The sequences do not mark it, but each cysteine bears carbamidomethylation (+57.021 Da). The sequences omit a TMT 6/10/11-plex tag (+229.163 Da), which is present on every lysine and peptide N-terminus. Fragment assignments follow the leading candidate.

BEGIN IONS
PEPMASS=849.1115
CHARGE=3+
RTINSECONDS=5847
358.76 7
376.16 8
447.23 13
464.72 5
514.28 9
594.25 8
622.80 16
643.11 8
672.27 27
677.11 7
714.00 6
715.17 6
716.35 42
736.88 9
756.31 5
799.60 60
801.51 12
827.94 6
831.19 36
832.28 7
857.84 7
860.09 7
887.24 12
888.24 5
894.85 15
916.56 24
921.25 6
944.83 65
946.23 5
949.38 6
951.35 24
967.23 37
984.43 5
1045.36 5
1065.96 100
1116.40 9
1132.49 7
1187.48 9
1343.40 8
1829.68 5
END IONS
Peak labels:
mz,ion
376.16,y1 +K
716.35,y4 +PEN
358.76,y4++
831.19,y5 +D
1045.36,y17++
643.11,b4
756.31,b5 +L
887.24,b6 +M
1116.40,b8 +TQ
1187.48,b9 +A
594.25,b9++
622.80,b10++ +G
1343.40,b11 +V
672.27,b11++
736.88,b12++ +E
801.51,b13++ +E
857.84,b14++ +L
1829.68,b15 +D
832.28,y5 isotope
888.24,b6 isotope
Sequence: NIADLMTQAGVEELDPENK
Certainty: 0.99
Monoisotopic mass: 2544.3147 Da
Explained intensity: 37%
From protein: Heat shock factor-binding protein 1 (Hsbp1, Q9CQZ1)
Residues: 51-69
Organism: Mus musculus
Measured neutral mass: 2544.313 Da

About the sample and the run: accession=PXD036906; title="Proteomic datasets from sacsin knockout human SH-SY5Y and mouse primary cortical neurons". The sample comes from Mus musculus. Enzyme used for proteolysis: trypsin. Fragmented by CID. Fragments were measured at unit resolution, so match them within 0.5 m/z.